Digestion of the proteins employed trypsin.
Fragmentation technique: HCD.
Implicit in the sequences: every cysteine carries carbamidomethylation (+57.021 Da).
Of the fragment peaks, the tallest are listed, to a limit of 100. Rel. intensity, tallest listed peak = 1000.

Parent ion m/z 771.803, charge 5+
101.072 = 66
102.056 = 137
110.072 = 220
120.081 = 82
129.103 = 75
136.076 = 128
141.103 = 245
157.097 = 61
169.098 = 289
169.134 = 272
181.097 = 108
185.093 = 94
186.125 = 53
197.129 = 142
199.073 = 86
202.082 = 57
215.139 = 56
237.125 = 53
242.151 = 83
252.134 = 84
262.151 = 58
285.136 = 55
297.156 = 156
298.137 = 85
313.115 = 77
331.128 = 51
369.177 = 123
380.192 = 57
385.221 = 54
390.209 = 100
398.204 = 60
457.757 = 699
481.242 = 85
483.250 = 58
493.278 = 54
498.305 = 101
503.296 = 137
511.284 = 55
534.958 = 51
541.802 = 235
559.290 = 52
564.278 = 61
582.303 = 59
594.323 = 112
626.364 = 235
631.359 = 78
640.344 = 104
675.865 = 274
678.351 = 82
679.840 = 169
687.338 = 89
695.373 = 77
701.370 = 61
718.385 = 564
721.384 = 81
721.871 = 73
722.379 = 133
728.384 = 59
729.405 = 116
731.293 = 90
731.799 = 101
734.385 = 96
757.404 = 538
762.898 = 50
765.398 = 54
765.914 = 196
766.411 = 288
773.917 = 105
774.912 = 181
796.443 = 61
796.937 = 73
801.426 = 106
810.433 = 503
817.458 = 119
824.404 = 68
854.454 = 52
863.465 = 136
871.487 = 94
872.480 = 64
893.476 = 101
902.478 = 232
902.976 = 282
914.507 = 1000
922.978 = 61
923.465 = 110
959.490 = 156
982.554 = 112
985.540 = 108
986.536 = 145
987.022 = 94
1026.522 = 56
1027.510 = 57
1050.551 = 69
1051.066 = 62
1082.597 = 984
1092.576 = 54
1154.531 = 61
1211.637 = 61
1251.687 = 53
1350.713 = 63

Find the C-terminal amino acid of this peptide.
Arginine [R].

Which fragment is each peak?
y2 +SR: 262.15
y3 +Q: 390.21
y4 +L: 503.30
y5 +Q: 631.36
y6 +S: 718.39
y7 +V: 817.46
y8 +P: 914.51
y8²⁺: 457.76
y9 +A: 985.54
y9²⁺: 493.28
y10 +P: 1082.60
y10²⁺: 541.80
y11 +E: 1211.64
y19²⁺: 1026.52
b3 +RVE: 385.22
b4 +I: 498.31
b5 +Q: 626.36
b6 +M: 757.40
b7 +P: 854.45
b8 +K: 982.55
b11²⁺ +PAE: 640.34
b12 +A: 1350.71
b12²⁺: 675.87
b14²⁺ +PT: 774.91
b15²⁺ +A: 810.43
b17²⁺ +PS: 902.48
b20²⁺ +PAQ: 1050.55
b21³⁺ +T: 734.39
b14-H2O²⁺: 765.91
b14-NH3²⁺: 766.41
b15-H2O²⁺: 801.43
b17-H2O²⁺: 893.48
b21-NH3²⁺: 1092.58
a6: 729.41
internal-PA-CO: 141.10
internal-PS-CO: 157.10
internal-PA: 169.10
internal-PV-CO: 169.13
internal-PS: 185.09
internal-PV: 197.13
internal-NS: 202.08
internal-TL: 215.14
internal-IQ: 242.15
internal-PAQ: 297.16
internal-ENS-H2O: 313.12
internal-ENS: 331.13
internal-PAEA: 369.18
internal-PAQT: 398.20
internal-PSPAQ: 481.24
internal-PKPAEA: 594.32
imm(Q): 101.07
imm(E): 102.06
b17²⁺ isotope: 902.98

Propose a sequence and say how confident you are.
RVEIQMPKPAEAPTAPSPAQTLENSEPAPVSQLQSR (prob. 0.99)

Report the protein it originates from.
Septin-9 (SEPTIN9, Q9UHD8), residues 187 to 222.

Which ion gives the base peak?
m/z 914.507 is y8: the last 8 residues (PVSQLQSR), charge 1+.

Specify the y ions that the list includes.
y2, y3, y4, y5, y6, y7, y8, y9, y10, y11 and y19.